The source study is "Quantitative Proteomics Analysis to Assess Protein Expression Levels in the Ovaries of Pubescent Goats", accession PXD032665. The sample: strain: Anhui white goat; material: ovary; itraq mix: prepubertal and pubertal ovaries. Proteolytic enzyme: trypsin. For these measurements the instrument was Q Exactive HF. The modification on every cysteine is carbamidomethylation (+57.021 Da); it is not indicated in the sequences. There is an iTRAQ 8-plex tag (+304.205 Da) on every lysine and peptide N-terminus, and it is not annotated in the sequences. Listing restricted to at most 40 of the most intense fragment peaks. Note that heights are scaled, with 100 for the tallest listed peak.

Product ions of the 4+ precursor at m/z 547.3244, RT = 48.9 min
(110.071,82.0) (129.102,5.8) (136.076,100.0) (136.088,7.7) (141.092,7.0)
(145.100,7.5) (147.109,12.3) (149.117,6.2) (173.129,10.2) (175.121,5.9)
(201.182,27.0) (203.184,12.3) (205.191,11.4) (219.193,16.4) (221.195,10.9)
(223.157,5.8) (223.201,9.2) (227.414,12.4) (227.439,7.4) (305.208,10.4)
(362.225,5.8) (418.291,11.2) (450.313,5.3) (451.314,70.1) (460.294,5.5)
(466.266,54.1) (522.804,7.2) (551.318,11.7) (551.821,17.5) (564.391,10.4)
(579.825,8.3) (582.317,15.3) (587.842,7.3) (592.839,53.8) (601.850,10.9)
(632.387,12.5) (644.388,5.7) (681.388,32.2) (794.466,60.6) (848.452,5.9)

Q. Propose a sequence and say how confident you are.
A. GGYVLHIGTLYGSLK, 99%

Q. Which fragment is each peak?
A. 110.071 imm(H); 136.076 imm(Y); 305.208 intact tag; 362.225 b1; 451.314 y1; 466.266 b6²⁺; 522.804 b7²⁺; 551.318 b8²⁺; 564.391 y2; 582.317 b3; 592.839 b9-H2O²⁺; 601.850 b9²⁺; 681.388 b4; 794.466 b5

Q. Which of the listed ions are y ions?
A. y1 and y2.

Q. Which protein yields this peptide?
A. Alanine--tRNA ligase (AARS1, A0A452ESX0), residues 570 to 584 (other genes whose proteins hold it: 1).